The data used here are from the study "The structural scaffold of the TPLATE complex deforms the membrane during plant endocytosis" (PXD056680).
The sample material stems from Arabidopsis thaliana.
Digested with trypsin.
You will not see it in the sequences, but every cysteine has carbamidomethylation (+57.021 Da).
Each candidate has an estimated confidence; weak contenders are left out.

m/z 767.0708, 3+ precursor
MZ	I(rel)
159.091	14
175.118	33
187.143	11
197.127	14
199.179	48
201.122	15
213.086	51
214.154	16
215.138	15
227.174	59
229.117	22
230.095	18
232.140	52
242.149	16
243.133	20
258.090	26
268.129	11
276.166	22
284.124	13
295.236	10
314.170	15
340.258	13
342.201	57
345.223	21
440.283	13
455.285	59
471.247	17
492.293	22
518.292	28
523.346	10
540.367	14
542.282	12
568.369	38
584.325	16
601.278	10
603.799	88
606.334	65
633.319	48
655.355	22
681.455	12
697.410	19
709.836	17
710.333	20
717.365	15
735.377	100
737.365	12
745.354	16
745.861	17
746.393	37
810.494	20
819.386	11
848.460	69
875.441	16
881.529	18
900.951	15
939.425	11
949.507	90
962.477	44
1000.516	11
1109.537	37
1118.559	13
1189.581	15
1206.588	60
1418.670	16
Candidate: LLLDLLEAPDPCTLENFLGR - 0.99
PTMs: only the fixed ones
Molecular formula: C103H167N25O32S
Theoretical neutral mass: 2298.1930 Da
Precursor mass error: -1.0 ppm
Explained intensity: 74%
Residues whose order the peaks leave open: P9-D10
Matched peaks:
mz,ion
175.118,y1
187.143,int(TL-CO)
197.127,int(TL-H2O)
199.179,a2
201.122,int(LD-CO)
213.086,int(PD)
215.138,int(TL)
227.174,b2
229.117,int(LD)
230.095,int(PC-CO)
232.140,y2
243.133,int(LE)
258.090,int(PC)
284.124,int(APD)
314.170,int(LEA)
340.258,b3
342.201,int(LLD)
345.223,y3
455.285,b4
471.247,int(DLLE)
492.293,y4
568.369,b5
603.799,y10++
606.334,y5
681.455,b6
709.836,y12++
710.333,y12++ isotope
717.365,y6-H2O
735.377,y6
745.354,y13++
745.861,y13++ isotope
810.494,b7
848.460,y7
881.529,b8
949.507,y8
1109.537,y9
1206.588,y10
1418.670,y12